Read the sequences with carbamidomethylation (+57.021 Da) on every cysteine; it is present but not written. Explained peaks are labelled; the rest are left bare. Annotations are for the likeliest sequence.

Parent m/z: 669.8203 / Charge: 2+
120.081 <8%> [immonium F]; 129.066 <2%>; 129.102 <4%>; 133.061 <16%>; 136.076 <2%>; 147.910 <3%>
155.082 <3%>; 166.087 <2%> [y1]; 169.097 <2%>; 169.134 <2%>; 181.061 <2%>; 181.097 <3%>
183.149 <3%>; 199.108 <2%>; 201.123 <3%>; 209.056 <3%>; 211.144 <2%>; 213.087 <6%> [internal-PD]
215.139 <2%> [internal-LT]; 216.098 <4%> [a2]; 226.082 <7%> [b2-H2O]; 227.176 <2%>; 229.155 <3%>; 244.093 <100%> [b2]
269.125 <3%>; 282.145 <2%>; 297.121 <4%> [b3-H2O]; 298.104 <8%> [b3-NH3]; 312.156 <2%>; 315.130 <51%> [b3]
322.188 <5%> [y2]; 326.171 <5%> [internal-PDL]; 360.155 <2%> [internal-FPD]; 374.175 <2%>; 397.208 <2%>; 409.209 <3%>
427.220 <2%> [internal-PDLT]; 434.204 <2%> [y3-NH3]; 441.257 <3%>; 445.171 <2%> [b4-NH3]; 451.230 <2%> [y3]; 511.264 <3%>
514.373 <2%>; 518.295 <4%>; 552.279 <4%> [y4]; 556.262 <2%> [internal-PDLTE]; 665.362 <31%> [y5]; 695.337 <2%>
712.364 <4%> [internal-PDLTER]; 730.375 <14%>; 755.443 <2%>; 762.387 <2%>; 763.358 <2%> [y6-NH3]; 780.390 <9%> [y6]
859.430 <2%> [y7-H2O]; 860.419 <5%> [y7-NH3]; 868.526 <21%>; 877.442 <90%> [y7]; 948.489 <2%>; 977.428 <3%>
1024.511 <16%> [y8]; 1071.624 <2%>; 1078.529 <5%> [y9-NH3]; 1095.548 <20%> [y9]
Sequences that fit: {"DQAFPDLTERF": "99%"}
Modifications: none | Molecular formula: C60H87N15O20 | Mass error: +0.6 ppm | Cleavages seen: 9 of 10 | From protein: Eukaryotic translation initiation factor 3 subunit L (eif-3.L, Q95QW0) | Protein positions: 60-70 | Protein's organism: Caenorhabditis elegans | Precursor neutral mass: 1337.626 Da | Order taken from the database: D1-Q2

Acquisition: The analysed material came from Caenorhabditis elegans. The sample: strain: syp-4::ha(ie29); gfp::cosa-1(meIs8); genotype: HA-tagged SYP-4, GFP-tagged COSA-1; material: meiotic nuclei from germline; time: young adult (48 hours after L1); medium: peptone-enriched nematode growth medium with E. coli OP50; treatment: bait: anti-HA antibody (SYP-4::HA); extract: anti-HA immunoprecipitation, in-gel digestion. Protease: chymotrypsin.